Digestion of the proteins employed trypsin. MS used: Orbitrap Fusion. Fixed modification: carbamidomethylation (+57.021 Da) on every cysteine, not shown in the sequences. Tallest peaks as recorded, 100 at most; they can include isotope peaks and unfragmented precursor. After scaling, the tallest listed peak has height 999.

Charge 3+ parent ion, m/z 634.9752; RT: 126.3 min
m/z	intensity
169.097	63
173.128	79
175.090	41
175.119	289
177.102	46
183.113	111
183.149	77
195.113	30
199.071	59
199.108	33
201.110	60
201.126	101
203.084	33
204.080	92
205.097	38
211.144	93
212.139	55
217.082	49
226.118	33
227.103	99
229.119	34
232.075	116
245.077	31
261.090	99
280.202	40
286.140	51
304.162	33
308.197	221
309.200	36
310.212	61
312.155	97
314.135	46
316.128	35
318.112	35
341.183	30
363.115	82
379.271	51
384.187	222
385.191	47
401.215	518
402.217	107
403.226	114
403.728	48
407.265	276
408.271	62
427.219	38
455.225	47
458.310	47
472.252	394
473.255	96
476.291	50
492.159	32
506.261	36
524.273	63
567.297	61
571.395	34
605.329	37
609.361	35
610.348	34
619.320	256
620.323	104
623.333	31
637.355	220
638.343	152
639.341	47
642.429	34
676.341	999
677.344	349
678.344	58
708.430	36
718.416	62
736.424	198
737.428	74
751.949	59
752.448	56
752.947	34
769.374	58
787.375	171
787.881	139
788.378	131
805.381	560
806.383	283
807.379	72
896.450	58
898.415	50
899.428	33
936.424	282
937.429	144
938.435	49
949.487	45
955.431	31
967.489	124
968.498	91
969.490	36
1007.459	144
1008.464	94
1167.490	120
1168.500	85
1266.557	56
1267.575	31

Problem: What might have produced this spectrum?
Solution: LSEPPLVCAMEGFAPER, secure

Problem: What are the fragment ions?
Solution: 169.097 internal AP, 173.128 a2, 175.090 internal AM-CO, 175.119 y1, 177.102 internal GF-CO, 183.113 b2-H2O, 183.149 internal PL-CO, 195.113 internal PP, 199.071 internal SE-H2O, 199.108 internal EP-CO, 201.110 y3++, 201.126 b2, 203.084 internal AM, 204.080 internal CA-CO, 205.097 internal GF, 211.144 internal PL, 217.082 internal SE, 227.103 internal EP, 232.075 internal CA, 261.090 internal ME, 304.162 y2, 308.197 internal PPL, 309.200 internal PPL M+1, 310.212 internal PLV, 312.155 b3-H2O, 314.135 internal SEP, 318.112 internal MEG, 363.115 internal CAM, 384.187 y3-NH3, 385.191 y3-NH3 M+1, 401.215 y3, 402.217 y3 M+1, 407.265 internal PPLV, 408.271 internal PPLV M+1, 427.219 b4, 455.225 y4-NH3, 472.252 y4, 473.255 y4 M+1, 492.159 internal CAME, 506.261 b5-H2O, 524.273 b5, 567.297 internal PPLVC, 609.361 a6, 619.320 y5, 620.323 y5 M+1, 637.355 b6, 676.341 y6, 677.344 y6 M+1, 678.344 y6 M+2, 708.430 a7, 718.416 b7-H2O, 736.424 b7, 737.428 b7 M+1, 787.375 y14++, 787.881 y14++ M+1, 788.378 y14++ M+2, 805.381 y7, 806.383 y7 M+1, 807.379 y7 M+2, 896.450 b8, 936.424 y8, 937.429 y8 M+1, 938.435 y8 M+2, 949.487 b9-H2O, 967.489 b9, 968.498 b9 M+1, 1007.459 y9, 1008.464 y9 M+1, 1167.490 y10, 1168.500 y10 M+1, 1266.557 y11

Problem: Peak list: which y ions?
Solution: y1, y2, y3, y4, y5, y6, y7, y8, y9, y10, y11 and y14.

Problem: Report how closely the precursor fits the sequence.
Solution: The theoretical m/z is 634.9745, which gives an error of +1.2 ppm.